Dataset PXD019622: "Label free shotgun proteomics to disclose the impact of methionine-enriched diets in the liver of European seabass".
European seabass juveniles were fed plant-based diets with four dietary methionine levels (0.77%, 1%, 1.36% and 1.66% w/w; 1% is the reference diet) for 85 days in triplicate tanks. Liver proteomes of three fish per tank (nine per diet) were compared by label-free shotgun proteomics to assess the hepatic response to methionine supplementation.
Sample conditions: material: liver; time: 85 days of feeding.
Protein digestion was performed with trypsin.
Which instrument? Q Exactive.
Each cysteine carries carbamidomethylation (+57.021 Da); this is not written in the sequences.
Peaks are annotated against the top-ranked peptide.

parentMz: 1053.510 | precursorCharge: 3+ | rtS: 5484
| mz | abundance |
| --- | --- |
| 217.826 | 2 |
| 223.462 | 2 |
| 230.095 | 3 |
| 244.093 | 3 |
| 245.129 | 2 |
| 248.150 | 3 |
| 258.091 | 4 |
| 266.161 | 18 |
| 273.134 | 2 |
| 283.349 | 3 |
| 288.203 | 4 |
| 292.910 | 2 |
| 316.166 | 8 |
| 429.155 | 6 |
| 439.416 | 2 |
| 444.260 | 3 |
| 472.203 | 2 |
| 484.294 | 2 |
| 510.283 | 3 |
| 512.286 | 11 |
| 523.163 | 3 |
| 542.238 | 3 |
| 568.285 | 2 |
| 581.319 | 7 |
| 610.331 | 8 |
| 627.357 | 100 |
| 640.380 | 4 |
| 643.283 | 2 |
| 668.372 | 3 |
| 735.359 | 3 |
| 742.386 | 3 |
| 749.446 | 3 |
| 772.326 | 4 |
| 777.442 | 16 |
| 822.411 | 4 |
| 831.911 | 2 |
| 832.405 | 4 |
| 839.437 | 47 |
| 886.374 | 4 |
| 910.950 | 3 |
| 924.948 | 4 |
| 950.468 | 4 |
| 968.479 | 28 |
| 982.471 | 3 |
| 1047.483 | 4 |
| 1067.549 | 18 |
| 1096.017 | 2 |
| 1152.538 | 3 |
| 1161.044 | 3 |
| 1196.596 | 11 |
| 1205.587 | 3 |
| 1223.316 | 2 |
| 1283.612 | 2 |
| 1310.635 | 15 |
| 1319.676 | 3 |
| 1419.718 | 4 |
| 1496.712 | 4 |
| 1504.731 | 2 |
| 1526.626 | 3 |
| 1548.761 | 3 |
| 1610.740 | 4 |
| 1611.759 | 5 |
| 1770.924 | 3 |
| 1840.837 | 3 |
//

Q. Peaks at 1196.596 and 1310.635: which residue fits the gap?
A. The separation is 114.039, consistent with asparagine (N) at residue mass 114.043.

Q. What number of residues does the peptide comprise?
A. Peptide length = 27 residues.

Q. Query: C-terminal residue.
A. Arginine, i.e. R.

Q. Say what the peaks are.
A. 288.203 -> y2 +LR, 627.357 -> y5 +PNQ, 742.386 -> y6 +D, 839.437 -> y7 +P, 968.479 -> y8 +E, 1067.549 -> y9 +V, 1196.596 -> y10 +E, 1310.635 -> y11 +N, 1496.712 -> y12 +W, 1840.837 -> y15 +TEN, 266.161 -> b2 +HK, 510.283 -> b4 +PF, 581.319 -> b5 +A, 777.442 -> b7 +PV, 1205.587 -> b11, 1419.718 -> b13 +LT, 1548.761 -> b14 +E, 831.911 -> b15^2 +N, 924.948 -> b16^2 +W, 1096.017 -> b19^2 +NEV, 610.331 -> y5-NH3, 822.411 -> y7-NH3, 950.468 -> y8-H2O, 248.150 -> b2-H2O, 749.446 -> a7, 230.095 -> int(PC-CO), 244.093 -> int(EN), 245.129 -> int(PF), 258.091 -> int(PC), 316.166 -> int(PFA), 429.155 -> int(PCGN), 444.260 -> int(KPFA), 472.203 -> int(NEVE), 512.286 -> int(PFAPV), 542.238 -> int(PCGNL), 643.283 -> int(PCGNLT)

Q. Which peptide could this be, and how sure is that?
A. HKPFAPVPCGNLTENWNEVEPDPNQLR
Certainty: 0.99